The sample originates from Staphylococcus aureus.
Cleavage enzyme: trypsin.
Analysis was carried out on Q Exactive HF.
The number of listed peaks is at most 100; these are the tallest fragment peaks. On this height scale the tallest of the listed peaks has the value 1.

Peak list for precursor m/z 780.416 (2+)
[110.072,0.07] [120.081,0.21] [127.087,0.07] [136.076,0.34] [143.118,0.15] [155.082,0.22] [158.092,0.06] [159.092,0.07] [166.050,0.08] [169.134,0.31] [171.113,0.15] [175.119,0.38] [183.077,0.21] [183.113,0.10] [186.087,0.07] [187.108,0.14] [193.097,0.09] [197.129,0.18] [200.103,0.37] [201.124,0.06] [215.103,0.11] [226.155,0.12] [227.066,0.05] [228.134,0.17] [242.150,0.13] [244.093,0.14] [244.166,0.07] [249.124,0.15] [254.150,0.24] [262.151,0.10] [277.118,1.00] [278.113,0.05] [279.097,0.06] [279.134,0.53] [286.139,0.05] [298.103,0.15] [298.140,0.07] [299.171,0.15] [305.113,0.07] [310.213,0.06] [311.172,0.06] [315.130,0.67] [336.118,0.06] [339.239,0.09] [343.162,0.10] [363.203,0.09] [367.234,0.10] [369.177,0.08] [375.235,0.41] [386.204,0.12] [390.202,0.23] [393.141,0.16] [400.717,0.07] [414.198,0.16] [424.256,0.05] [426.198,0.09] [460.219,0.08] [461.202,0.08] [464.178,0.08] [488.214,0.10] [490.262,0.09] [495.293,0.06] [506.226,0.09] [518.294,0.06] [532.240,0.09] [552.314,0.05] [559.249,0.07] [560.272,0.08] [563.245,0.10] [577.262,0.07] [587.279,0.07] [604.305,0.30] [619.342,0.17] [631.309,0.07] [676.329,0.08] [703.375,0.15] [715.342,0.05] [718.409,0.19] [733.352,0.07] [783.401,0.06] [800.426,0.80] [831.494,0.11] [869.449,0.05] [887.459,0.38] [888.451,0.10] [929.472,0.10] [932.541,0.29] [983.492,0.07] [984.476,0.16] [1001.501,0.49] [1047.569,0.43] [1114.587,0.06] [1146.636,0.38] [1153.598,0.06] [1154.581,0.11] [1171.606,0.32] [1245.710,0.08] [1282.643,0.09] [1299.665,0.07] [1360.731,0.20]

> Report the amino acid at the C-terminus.
Arginine (R).

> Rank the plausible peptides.
  AQDVVDTLVTTIER, confident

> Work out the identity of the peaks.
b3 (315.130), y9 (1047.569), y10 (1146.636), y1 (175.119), b2 (200.103), y8 (932.541), b2-NH3 (183.077), y12 (1360.731), y6 (718.409), y5 (619.342), b4 (414.198), b3-NH3 (298.103), a4 (386.204), y7 (831.494), internal QDV (343.162), y11 (1245.710), y1-NH3 (158.092), y4 (518.294)
Likely co-fragmented peptide: LGGYDAVGPVLQGLNSPVNDLSR, 3+, precursor 781.08. Ions: b2 (171.113), b3 (228.134), y2 (262.151), y3 (375.235), y4 (490.262), b5 (506.226), b6 (577.262), y5 (604.305), b7 (676.329), y6 (703.375), b8 (733.352), y7 (800.426), y8 (887.459), b10 (929.472), y9 (1001.501), y10 (1114.587), y11 (1171.606), y12 (1299.665)